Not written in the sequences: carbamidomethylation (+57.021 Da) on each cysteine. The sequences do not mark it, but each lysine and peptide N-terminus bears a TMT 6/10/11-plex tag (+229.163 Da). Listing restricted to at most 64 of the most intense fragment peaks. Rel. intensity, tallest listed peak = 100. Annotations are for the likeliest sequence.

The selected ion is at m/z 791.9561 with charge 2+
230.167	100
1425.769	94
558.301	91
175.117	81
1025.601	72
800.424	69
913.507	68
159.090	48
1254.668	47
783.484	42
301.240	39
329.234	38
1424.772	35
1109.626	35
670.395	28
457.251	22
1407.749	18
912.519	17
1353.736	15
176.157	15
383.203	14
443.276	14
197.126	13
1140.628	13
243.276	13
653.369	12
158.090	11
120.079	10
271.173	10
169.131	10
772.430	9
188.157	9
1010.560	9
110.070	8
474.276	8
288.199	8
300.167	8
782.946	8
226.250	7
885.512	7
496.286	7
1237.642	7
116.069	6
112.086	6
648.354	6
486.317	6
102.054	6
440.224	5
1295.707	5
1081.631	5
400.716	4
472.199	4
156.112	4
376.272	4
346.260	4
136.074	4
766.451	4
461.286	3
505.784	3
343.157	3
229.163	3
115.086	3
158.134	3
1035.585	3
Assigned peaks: imm. E 102.05; imm. R-NH3 112.09; y1-NH3 158.09; imm. W 159.09; int. PV-CO 169.13; y1 175.12; int. PV 197.13; intact tag 230.17; y2-NH3 271.17; y2 288.20; int. WL 300.17; a1 301.24; b1 329.23; int. NDI 343.16; int. PVW 383.20; b2 443.28; y3-NH3 457.25; int. NDIE 472.20; y3 474.28; int. LPVW 496.29; b3 558.30; y5-NH3 653.37; y5 670.40; y6-NH3 766.45; a5 772.43; prec-H2O(2+) 782.95; y6 783.48; b5 800.42; a6 885.51; y7 912.52; b6 913.51; b7 1010.56; y8 1025.60; a8 1081.63; b8 1109.63; y9 1140.63; y10-NH3 1237.64; y10 1254.67; b9 1295.71
Proposed peptide: VNDIELPVWLR
Conf.: very strong
Other contenders: nothing close
Mods: only the fixed ones | Error: -6.6 ppm | Intensity explained: 78% | Order not shown by the fragments: none

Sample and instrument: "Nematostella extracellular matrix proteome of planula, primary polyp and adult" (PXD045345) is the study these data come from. The sample is from Nematostella vectensis. The sample: material: decellularized mesoglea (extracellular matrix). Proteolytic enzyme: trypsin. Recorded on Q Exactive.